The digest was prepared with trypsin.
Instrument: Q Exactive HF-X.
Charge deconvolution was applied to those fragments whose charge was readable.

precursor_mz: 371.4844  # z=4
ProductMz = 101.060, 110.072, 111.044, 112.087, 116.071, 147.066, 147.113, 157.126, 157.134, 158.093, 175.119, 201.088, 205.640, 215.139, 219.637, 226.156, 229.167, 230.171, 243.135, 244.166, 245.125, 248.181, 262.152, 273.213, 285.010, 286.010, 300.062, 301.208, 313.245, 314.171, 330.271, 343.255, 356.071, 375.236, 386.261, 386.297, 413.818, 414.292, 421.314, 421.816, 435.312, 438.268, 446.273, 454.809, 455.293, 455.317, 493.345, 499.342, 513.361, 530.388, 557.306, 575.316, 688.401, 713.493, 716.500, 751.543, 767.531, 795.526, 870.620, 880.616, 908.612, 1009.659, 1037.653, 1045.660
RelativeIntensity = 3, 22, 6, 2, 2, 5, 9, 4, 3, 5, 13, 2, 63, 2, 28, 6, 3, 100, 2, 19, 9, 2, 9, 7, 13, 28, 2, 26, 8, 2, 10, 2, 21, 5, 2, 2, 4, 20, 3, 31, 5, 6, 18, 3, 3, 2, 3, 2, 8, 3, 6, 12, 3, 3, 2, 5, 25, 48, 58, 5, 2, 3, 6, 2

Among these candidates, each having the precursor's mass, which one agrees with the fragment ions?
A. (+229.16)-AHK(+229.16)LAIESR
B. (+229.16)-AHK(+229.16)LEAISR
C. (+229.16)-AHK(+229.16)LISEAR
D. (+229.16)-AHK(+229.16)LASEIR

B - (+229.16)-AHK(+229.16)LEAISR. Matched ions (b and y): 11 for A, 14 for B, 10 for C and 10 for D.

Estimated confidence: 99%
Fragment matches:
H immonium: 110.072
R-NH3 immonium: 112.087
y1-NH3: 158.093
y1: 175.119
b2^2+: 219.637
cleaved tag: 230.171
y2-NH3: 245.125
y2: 262.152
a1: 273.213
b1: 301.208
int LEA: 314.171
y3: 375.236
b2: 438.268
y4: 446.273
b4^2+: 454.809
y5-H2O: 557.306
y5: 575.316
y6: 688.401
a3: 767.531
b3: 795.526
a4: 880.616
b4: 908.612
a5: 1009.659
b5: 1037.653
y7: 1045.660